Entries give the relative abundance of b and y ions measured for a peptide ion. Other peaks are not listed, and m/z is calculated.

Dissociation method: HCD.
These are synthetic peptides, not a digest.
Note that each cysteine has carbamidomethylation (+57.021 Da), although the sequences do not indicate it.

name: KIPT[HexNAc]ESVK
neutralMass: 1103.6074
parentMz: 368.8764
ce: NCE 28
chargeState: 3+
mass: [147.113, 242.186, 333.213, 462.256]
relInt: [555, 999, 777, 333]
label: ["y1", "b2", "y3", "y4"]

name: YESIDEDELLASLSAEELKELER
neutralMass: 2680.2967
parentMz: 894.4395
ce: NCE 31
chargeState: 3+
mass: [175.119, 293.113, 304.162, 380.145, 417.246, 546.288, 602.314, 658.856, 674.383, 702.372, 737.891, 787.467, 794.433, 850.975, 915.496, 916.510, 973.010, 1037.531, 1045.552, 1095.045, 1116.589, 1151.587, 1195.103, 1203.622, 1316.706, 1403.738, 1474.775, 1587.859, 1700.943]
relInt: [154, 999, 61, 384, 138, 215, 92, 92, 138, 154, 338, 108, 338, 108, 108, 230, 138, 200, 230, 522, 246, 108, 353, 553, 200, 446, 661, 184, 61]
label: ["y1", "b2", "y2", "b3", "y3", "y4", "y10++", "y11++", "y5", "y12++", "y13++", "y6", "y14++", "y15++", "y16++", "y7", "y17++", "y18++", "y8", "y19++", "y9", "y20++", "y21++", "y10", "y11", "y12", "y13", "y14", "y15"]

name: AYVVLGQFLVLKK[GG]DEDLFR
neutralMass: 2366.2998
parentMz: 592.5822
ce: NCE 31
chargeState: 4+
mass: [175.119, 235.108, 322.187, 334.176, 433.245, 435.271, 518.757, 546.329, 550.298, 582.804, 588.993, 603.350, 608.000, 639.346, 645.695, 678.718, 679.341, 688.880, 711.740, 731.409, 745.422, 794.368, 818.956, 878.477, 882.986, 911.497, 968.039, 1017.573, 1036.506, 1164.601, 1277.685]
relInt: [60, 559, 20, 290, 80, 100, 30, 50, 50, 190, 40, 30, 50, 330, 140, 70, 60, 440, 40, 40, 440, 100, 519, 40, 80, 999, 679, 80, 100, 30, 60]
label: ["y1", "b2", "y2", "b3", "b4", "y3", "y7++", "b5", "y4", "y8++", "y13+++", "b6", "y14+++", "y9++", "y15+++", "y16+++", "y5", "y10++", "y17+++", "b7", "y11++", "y6", "y12++", "b8", "y13++", "y14++", "y15++", "y16++", "y7", "y8", "y9"]

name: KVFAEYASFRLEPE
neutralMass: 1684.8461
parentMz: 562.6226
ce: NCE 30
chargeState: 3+
mass: [148.060, 228.171, 245.113, 375.239, 446.276, 575.319, 600.314, 656.856, 721.377, 738.382, 790.409, 809.419, 877.441, 948.479]
relInt: [154, 38, 999, 26, 38, 230, 90, 64, 474, 192, 77, 38, 218, 51]
label: ["y1", "b2", "y2", "b3", "b4", "b5", "b10++", "b11++", "b12++", "b6", "y6", "b7", "y7", "y8"]

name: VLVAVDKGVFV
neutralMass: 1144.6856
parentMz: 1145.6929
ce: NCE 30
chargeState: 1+
mass: [213.160, 312.228, 383.265, 482.334, 549.340, 597.361, 664.366, 725.456, 763.435, 782.477, 834.472, 881.545, 1028.614]
relInt: [350, 480, 999, 310, 360, 190, 250, 140, 110, 759, 120, 799, 210]
label: ["b2", "b3", "b4", "b5", "y5", "b6", "y6", "b7", "y7", "b8", "y8", "b9", "b10"]

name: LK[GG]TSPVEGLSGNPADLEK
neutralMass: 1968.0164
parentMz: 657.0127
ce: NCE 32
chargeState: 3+
mass: [147.113, 276.155, 321.184, 336.682, 356.229, 389.239, 435.240, 457.277, 463.751, 504.266, 544.309, 575.304, 641.362, 672.356, 740.430, 786.399, 843.421, 869.473, 926.494, 930.453, 1039.578, 1043.537, 1100.558, 1229.601]
relInt: [100, 80, 120, 160, 100, 120, 100, 50, 70, 170, 270, 80, 110, 999, 320, 160, 619, 130, 799, 939, 50, 70, 220, 80]
label: ["y1", "y2", "b5++", "y6++", "b2", "y3", "b7++", "b3", "b8++", "y4", "b4", "y5", "b5", "y6", "b6", "y7", "y8", "b7", "b8", "y9", "b9", "y10", "y11", "y12"]

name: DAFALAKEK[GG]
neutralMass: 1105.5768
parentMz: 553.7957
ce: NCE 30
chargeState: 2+
mass: [187.071, 261.156, 334.140, 351.711, 387.229, 390.198, 405.177, 460.764, 518.293, 589.330, 702.414, 773.452, 846.436, 920.520]
relInt: [280, 110, 649, 70, 20, 140, 430, 90, 360, 969, 999, 849, 210, 170]
label: ["b2", "y1", "b3", "y5++", "y6++", "y2", "b4", "y7++", "y3", "y4", "y5", "y6", "b8", "y7"]

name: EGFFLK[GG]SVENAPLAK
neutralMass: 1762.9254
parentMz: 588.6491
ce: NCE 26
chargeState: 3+
mass: [147.113, 187.071, 218.150, 307.187, 331.234, 334.140, 371.708, 418.719, 421.243, 428.287, 464.759, 481.208, 499.324, 576.290, 585.828, 594.292, 613.367, 642.370, 715.904, 742.409, 789.438, 817.949, 836.430, 841.478, 923.462, 928.510, 1170.648]
relInt: [90, 70, 70, 20, 20, 90, 50, 20, 40, 300, 40, 30, 130, 260, 559, 50, 450, 330, 300, 999, 110, 60, 60, 170, 40, 260, 20]
label: ["y1", "b2", "y2", "y6++", "y3", "b3", "y7++", "b6++", "y8++", "y4", "y9++", "b4", "y5", "b9++", "y10++", "b5", "y6", "y11++", "y12++", "y7", "y13++", "y14++", "b6", "y8", "b7", "y9", "y10"]

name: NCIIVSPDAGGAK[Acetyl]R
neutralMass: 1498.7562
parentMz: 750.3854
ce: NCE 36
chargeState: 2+
mass: [175.119, 275.081, 345.224, 388.165, 473.283, 501.249, 530.305, 600.317, 601.342, 716.369, 813.421, 900.453, 999.522, 1112.606, 1225.690]
relInt: [140, 999, 10, 819, 10, 120, 70, 10, 759, 70, 589, 889, 879, 679, 220]
label: ["y1", "b2", "y2", "b3", "y4", "b4", "y5", "b5", "y6", "y7", "y8", "y9", "y10", "y11", "y12"]

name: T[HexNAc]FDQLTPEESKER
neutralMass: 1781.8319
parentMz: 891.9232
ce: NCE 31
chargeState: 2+
mass: [175.119, 519.289, 608.812, 648.331, 666.326, 739.860, 777.374, 874.427, 975.474, 1088.558, 1216.617, 1331.644]
relInt: [30, 80, 30, 40, 170, 30, 30, 999, 629, 210, 130, 140]
label: ["y1", "y4", "y10++", "y5", "y11++", "y12++", "y6", "y7", "y8", "y9", "y10", "y11"]

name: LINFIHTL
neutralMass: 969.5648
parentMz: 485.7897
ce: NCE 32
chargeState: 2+
mass: [132.102, 227.175, 233.150, 341.218, 370.208, 483.293, 488.287, 630.361, 744.404, 839.477, 857.488]
relInt: [250, 390, 90, 110, 999, 130, 50, 170, 709, 40, 150]
label: ["y1", "b2", "y2", "b3", "y3", "y4", "b4", "y5", "y6", "b7", "y7"]

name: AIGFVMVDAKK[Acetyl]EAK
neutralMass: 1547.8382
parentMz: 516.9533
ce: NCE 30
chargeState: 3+
mass: [147.113, 185.128, 218.150, 242.150, 347.193, 358.719, 416.232, 465.766, 516.781, 517.298, 531.287, 580.821, 645.393, 654.355, 682.866, 716.430, 739.408, 831.457, 930.525, 1061.566, 1160.634]
relInt: [40, 160, 70, 120, 10, 30, 20, 70, 30, 90, 250, 260, 30, 180, 999, 80, 30, 220, 190, 200, 30]
label: ["y1", "b2", "y2", "b3", "y3", "y6++", "y7++", "y8++", "b10++", "y4", "y9++", "y10++", "y5", "y11++", "y12++", "y6", "y13++", "y7", "y8", "y9", "y10"]